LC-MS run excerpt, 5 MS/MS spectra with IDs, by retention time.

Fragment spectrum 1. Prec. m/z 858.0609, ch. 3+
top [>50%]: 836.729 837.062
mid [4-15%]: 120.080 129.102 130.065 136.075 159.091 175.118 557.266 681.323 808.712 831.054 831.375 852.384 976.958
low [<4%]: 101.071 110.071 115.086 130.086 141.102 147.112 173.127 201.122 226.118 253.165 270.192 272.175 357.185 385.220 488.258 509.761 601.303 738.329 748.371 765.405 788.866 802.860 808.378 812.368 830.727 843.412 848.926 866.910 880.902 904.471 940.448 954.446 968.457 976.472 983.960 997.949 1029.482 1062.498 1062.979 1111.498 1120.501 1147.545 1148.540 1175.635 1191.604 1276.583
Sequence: LRDGDRFWWENEGVFSM(+15.99)QQR
Conf.: 99%
Precursor error: -4.1 ppm
Intensity explained: 73%
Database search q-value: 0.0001
Taxon: Homo sapiens
Neutral mass: 2571.161 Da
Peak assignments:
y1	175.118
y6	812.368
y8	968.457
b2	270.192
b3	385.220
b5	557.266
b6++	357.185
b10++	681.323
b12++	802.860
b13++	831.375
b14++	880.902
b15++	954.446
b16++	997.949
y5-CH4SO	601.303
y6-CH4SO	748.371
y10-CH4SO	1147.545
y11-CH4SO	1276.583
b2-NH3	253.165
b7-NH3	843.412
b8-NH3	1029.482
b17-NH3++	1062.979
p-CH4SO+++	836.729
p-NH3+++	852.384
imm(Q)	101.071
imm(F)	120.080
imm(W)	159.091
p-CH4SO+++ M+1	837.062
y10-CH4SO M+1	1148.540

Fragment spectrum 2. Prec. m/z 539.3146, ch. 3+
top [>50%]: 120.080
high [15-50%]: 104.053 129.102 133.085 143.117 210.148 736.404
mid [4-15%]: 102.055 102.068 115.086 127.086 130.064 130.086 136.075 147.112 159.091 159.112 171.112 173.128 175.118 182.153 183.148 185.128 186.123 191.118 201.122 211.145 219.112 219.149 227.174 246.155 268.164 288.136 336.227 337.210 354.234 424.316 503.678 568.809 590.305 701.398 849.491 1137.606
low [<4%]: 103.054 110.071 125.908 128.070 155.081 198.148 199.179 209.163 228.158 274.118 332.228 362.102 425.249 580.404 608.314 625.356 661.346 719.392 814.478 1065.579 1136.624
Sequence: VGPLLACIIGTQFRK
Conf.: 90%
Precursor error: -3.7 ppm
Intensity explained: 37%
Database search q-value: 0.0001
Taxon: Homo sapiens
Neutral mass: 1614.922 Da
Peak assignments:
y1	147.112
y6	736.404
y7	849.491
y7++	425.249
y9	1065.579
y10	1136.624
y10++	568.809
y11++	625.356
y1-NH3	130.086
a2	129.102
int. GPL	268.164
int. LAC	288.136
imm(F)	120.080

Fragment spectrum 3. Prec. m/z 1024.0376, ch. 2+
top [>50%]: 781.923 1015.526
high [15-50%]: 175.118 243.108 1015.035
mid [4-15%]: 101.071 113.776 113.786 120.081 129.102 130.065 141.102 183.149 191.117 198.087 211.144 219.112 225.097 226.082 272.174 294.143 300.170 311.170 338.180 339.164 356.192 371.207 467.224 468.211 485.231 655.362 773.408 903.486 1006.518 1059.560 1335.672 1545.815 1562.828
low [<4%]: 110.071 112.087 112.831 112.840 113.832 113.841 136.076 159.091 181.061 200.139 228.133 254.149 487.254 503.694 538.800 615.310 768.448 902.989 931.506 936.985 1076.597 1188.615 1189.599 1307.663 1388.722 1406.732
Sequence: QNLEPLFEQYINNLRR
Conf.: 90%
Precursor error: -2.0 ppm
Intensity explained: 76%
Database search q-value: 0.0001
Neutral mass: 2046.061 Da
Peak assignments:
y1	175.118
y8	1076.597
y8++	538.800
y12	1562.828
y12++	781.923
y14++	902.989
b2	243.108
b3	356.192
b4	485.231
b15++	936.985
y5-NH3	655.362
y6-NH3	768.448
y7-NH3	931.506
y8-NH3	1059.560
y9-NH3	1188.615
y10-NH3	1335.672
y12-NH3	1545.815
y12-NH3++	773.408
b2-H2O	225.097
b2-NH3	226.082
b3-H2O	338.180
b3-NH3	339.164
b4-H2O	467.224
b4-NH3	468.211
a1	101.071
p-H2O++	1015.035
p-NH3++	1015.526
int. PL-CO	183.149
int. NL-CO	200.139
int. PL	211.144
int. NL	228.133
int. EPLF	487.254
int. PLFEQ	615.310
imm(R-NH3)	112.087
imm(F)	120.081
imm(Y)	136.076
y14++ M+1	903.486

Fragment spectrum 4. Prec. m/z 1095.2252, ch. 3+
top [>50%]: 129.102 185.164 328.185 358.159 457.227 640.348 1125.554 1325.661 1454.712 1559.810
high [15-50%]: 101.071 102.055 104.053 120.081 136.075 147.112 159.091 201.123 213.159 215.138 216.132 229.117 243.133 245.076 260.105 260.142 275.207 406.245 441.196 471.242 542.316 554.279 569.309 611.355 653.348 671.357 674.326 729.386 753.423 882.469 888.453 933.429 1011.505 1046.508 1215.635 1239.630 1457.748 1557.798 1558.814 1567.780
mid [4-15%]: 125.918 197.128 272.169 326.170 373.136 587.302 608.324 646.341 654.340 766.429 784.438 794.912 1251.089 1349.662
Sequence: VLDELTLSKTDLEMQIESLNEELAYMKK
Conf.: 99%
Precursor error: -2.4 ppm
Intensity explained: 78%
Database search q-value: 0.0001
Taxon: Homo sapiens
Neutral mass: 3282.654 Da
Peak assignments:
y1	147.112
y2	275.207
y3	406.245
y4	569.309
y5	640.348
y6	753.423
y7	882.469
y8	1011.505
y9	1125.554
y11	1325.661
y12	1454.712
y13	1567.780
b2	213.159
b3	328.185
b4	457.227
b6	671.357
b7	784.438
b11	1215.635
b11++	608.324
b13	1457.748
b13++	729.386
b14++	794.912
y1-H2O	129.102
y9-H2O++	554.279
y11-H2O++	654.340
b6-H2O	653.348
b7-H2O	766.429
b24-NH3++	1349.662
a2	185.164
int. LT-H2O	197.128
int. LS	201.123
int. LT	215.138
int. SK	216.132
int. LD	229.117
int. EL	243.133
int. DE	245.076
int. MQ	260.105
int. MK	260.142
int. LDE	358.159
int. LDEL	471.242
imm(Q)	101.071
imm(E)	102.055
imm(M)	104.053
imm(Y)	136.075

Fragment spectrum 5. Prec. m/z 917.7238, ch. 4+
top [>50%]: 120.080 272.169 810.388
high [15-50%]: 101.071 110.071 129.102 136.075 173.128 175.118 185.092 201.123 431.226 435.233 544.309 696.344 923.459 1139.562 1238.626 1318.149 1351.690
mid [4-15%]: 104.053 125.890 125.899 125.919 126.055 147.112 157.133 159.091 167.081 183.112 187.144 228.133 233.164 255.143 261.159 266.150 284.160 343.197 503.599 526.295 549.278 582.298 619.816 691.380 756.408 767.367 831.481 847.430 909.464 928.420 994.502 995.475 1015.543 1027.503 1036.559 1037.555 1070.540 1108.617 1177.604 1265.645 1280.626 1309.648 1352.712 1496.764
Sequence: TVAAPSVFIFPPSDEQLKSGTASVVCLLNNFYPR
Conf.: 90%
Precursor error: -2.6 ppm
Intensity explained: 73%
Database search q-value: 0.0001
Neutral mass: 3666.866 Da
Peak assignments:
y1	175.118
y2	272.169
y3	435.233
y4	582.298
y5	696.344
y6	810.388
y7	923.459
y8	1036.559
y9	1139.562
y10	1238.626
y10++	619.816
y21++	1177.604
y24++	1318.149
b2	201.123
b4	343.197
y2-NH3	255.143
y24-NH3++	1309.648
b2-H2O	183.112
b10-H2O	1015.543
a2	173.128
int. PS-H2O	167.081
int. PS	185.092
int. LN	228.133
int. FI-CO	233.164
int. FI	261.159
int. PSV-H2O	266.150
int. PSV	284.160
int. PSVF	431.226
int. PSVFI	544.309
int. PSVFIF	691.380
imm(Q)	101.071
imm(F)	120.080
imm(Y)	136.075
y8 M+1	1037.555

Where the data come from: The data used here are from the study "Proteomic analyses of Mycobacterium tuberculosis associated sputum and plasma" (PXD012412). The study's record names Mycobacterium tuberculosis and Homo sapiens. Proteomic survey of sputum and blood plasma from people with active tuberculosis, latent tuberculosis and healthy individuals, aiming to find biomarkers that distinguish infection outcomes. Experimental condition: extract: FASP tryptic digest. Proteolysis: trypsin. MS instrument: Q Exactive | fragmentation: HCD.